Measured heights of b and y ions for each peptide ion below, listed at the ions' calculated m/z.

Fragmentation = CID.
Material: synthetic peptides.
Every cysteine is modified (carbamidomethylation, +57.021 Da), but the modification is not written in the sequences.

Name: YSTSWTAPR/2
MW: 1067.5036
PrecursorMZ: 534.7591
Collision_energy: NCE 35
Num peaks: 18
175.119 8 y1
222.632 22 y4²⁺
251.103 24 b2
272.172 38 y2
315.672 11 y5²⁺
343.209 38 y3
352.150 3 b3
409.711 8 y7²⁺
439.182 11 b4
444.257 100 y4
453.227 3 y8²⁺
625.262 19 b5
630.336 76 y5
717.368 89 y6
726.309 8 b6
797.346 11 b7
818.416 76 y7
905.448 19 y8

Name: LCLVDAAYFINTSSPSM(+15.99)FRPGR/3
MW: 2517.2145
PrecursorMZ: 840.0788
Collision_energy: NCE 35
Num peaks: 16
274.122 5 b2
387.206 5 b3
486.274 3 b4
601.301 2 b5
672.339 1 b6
676.822 2 y12²⁺
733.364 5 y13²⁺
743.376 3 b7
806.899 9 y14²⁺
888.430 16 y15²⁺
906.439 1 b8
923.949 16 y16²⁺
959.467 14 y17²⁺
1066.515 59 y19²⁺
1123.057 100 y20²⁺
1203.073 4 y21²⁺

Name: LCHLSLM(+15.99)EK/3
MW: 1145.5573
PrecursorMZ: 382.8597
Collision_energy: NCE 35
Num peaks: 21
147.113 4 y1
206.094 2 b3²⁺
262.636 3 b4²⁺
268.641 2 y4²⁺
274.122 1 b2
276.155 3 y2
306.152 13 b5²⁺
312.157 4 y5²⁺
362.694 3 b6²⁺
368.699 15 y6²⁺
411.181 29 b3
423.191 13 y3
436.212 4 b7²⁺
437.229 11 y7²⁺
500.733 5 b8²⁺
517.244 100 y8²⁺
524.265 4 b4
536.275 23 y4
611.297 4 b5
623.307 20 y5
736.391 3 y6

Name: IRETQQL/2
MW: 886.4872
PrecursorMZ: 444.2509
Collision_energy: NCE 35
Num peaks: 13
132.102 4 y1
260.160 16 y2
270.192 8 b2
314.674 8 b5²⁺
378.704 100 b6²⁺
387.709 11 y6²⁺
388.219 6 y3
399.235 3 b3
500.283 7 b4
618.309 5 y5
628.341 46 b5
756.400 32 b6
774.410 2 y6

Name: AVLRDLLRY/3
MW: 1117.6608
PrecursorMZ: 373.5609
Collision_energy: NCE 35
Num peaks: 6
171.113 7 b2
334.708 1 b6²⁺
418.243 2 y6²⁺
451.266 3 y3
474.785 100 y7²⁺
524.319 4 y8²⁺

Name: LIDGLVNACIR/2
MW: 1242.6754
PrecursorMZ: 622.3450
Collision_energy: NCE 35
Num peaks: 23
227.175 12 b2
288.203 12 y2
317.160 1 y5²⁺
342.202 12 b3
366.695 3 y6²⁺
399.224 27 b4
423.237 3 y7²⁺
448.234 29 y3
451.747 1 y8²⁺
509.261 18 y9²⁺
512.308 26 b5
519.271 32 y4
565.803 36 y10²⁺
611.376 33 b6
633.314 89 y5
725.419 11 b7
732.382 100 y6
796.456 12 b8
845.466 10 y7
902.488 23 y8
956.487 10 b9
1017.515 78 y9
1069.571 10 b10

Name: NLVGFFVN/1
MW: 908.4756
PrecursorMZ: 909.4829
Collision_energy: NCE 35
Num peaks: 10
327.203 2 b3
379.198 3 y3
384.224 3 b4
526.266 7 y4
531.293 19 b5
583.287 19 y5
678.361 53 b6
682.356 33 y6
777.429 100 b7
795.440 3 y7

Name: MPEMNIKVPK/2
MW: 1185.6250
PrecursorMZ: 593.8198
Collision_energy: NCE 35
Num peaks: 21
229.101 3 b2
244.166 36 y2
343.234 15 y3
358.143 13 b3
415.252 1 y7²⁺
471.329 13 y4
472.241 5 b8²⁺
479.773 18 y8²⁺
489.184 3 b4
520.767 4 b9²⁺
528.299 100 y9²⁺
584.413 43 y5
603.227 2 b5
698.456 12 y6
716.311 9 b6
829.496 16 y7
844.406 18 b7
943.474 65 b8
958.539 15 y8
1040.527 2 b9
1055.592 15 y9

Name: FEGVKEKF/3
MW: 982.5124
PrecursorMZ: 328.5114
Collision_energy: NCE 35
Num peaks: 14
166.086 19 y1
212.116 2 y3²⁺
276.163 3 y4²⁺
277.118 21 b2
281.155 3 b5²⁺
294.181 20 y2
334.140 4 b3
345.676 7 b6²⁺
354.208 99 y6²⁺
409.724 57 b7²⁺
418.729 100 y7²⁺
423.224 5 y3
433.208 2 b4
551.319 2 y4

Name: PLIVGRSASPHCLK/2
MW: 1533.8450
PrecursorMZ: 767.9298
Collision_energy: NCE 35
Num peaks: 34
260.197 4 y2
324.228 13 b3
362.229 2 b7²⁺
420.228 22 y3
423.297 6 b4
441.264 3 b9²⁺
450.224 2 y8²⁺
480.318 4 b5
489.790 3 b10²⁺
528.274 5 y9²⁺
556.785 4 y10²⁺
557.286 12 y4
558.320 47 b11²⁺
606.319 12 y11²⁺
636.419 21 b6
638.335 100 b12²⁺
654.339 61 y5
662.861 20 y12²⁺
694.877 64 b13²⁺
719.403 9 y13²⁺
723.451 22 b7
741.371 16 y6
794.488 23 b8
812.408 4 y7
881.520 86 b9
899.440 11 y8
978.573 6 b10
1055.542 4 y9
1112.563 22 y10
1115.632 43 b11
1211.631 13 y11
1275.663 3 b12
1324.715 7 y12
1388.747 4 b13

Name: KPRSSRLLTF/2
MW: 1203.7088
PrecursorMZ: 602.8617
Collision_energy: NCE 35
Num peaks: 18
226.155 12 b2
267.134 12 y2
356.714 12 b6²⁺
382.256 7 b3
413.256 7 b7²⁺
469.288 20 b4
469.798 20 b8²⁺
490.288 34 y8²⁺
493.302 2 y4
520.322 100 b9²⁺
538.814 39 y9²⁺
556.320 12 b5
649.403 5 y5
712.421 5 b6
736.435 5 y6
823.467 24 y7
938.589 7 b8
1039.637 7 b9